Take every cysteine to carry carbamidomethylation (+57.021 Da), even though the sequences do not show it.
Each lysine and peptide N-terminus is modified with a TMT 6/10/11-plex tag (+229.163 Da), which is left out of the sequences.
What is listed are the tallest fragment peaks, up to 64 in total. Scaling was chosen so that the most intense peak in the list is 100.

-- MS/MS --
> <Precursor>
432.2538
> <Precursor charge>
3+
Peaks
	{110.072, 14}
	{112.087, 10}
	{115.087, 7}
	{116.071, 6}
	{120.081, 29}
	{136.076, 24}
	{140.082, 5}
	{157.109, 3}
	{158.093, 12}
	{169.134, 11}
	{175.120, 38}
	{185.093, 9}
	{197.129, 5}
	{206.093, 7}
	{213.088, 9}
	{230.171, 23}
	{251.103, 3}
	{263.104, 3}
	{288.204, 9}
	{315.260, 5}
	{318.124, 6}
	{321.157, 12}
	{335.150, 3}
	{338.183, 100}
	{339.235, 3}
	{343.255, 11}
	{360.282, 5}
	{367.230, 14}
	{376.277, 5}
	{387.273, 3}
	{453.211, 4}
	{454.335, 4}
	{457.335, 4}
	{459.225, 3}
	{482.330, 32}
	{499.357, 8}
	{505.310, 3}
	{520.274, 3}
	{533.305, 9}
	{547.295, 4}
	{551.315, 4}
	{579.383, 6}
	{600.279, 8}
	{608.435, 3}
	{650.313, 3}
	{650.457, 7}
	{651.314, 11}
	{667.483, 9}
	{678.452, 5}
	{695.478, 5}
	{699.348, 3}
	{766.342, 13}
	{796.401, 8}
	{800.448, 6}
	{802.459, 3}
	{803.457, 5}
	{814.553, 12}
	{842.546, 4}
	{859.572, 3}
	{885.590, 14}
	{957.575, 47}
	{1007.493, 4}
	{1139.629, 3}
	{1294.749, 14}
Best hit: IRPVFDYR
Confidence: 0.99
Modifications: only the fixed ones
Calculated mass: 1293.7396 Da
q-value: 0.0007
From protein: Cap-specific mRNA (nucleoside-2'-O-)-methyltransferase 1 (CMTR1, Q8N1G2)
Residues: 585-592
Peaks accounted for: y2 338.183; b6 957.575; y1 175.120; b2-NH3 482.330; imm F 120.081; imm Y 136.076; cleaved tag 230.171; precursor 1294.749; y2-NH3 321.157; a5 814.553; y1-NH3 158.093; b1 343.255; int PV-CO 169.134; imm R-NH3 112.087; a4 667.483; b2 499.357; y6 796.401; y4 600.279; b3-NH3 579.383; a1 315.260; int PV 197.129; b4 695.478; b4-NH3 678.452; y3 453.211; b5 842.546; y1-H2O 157.109; int PVFD 459.225; b4-H2O^2+ 339.235; y5 699.348; int FD 263.104

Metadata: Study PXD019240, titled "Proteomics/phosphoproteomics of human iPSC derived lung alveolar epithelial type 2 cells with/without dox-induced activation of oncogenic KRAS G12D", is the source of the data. The sample was obtained from Homo sapiens. Conditions of this sample: strain: iPSC line with NKX2-1 GFP and SFTPC tdTomato reporters; material: iPSC-derived alveolar epithelial type 2 cells; genotype: doxycycline-inducible KRAS G12D in AAVS1; extract: whole proteome; tmt mix: doxycycline vs vehicle. For digestion, trypsin was used. Data were collected on Q Exactive HF-X. Peaks come from MaxQuant's processed lists, in which most multiply charged fragments are given as 1+.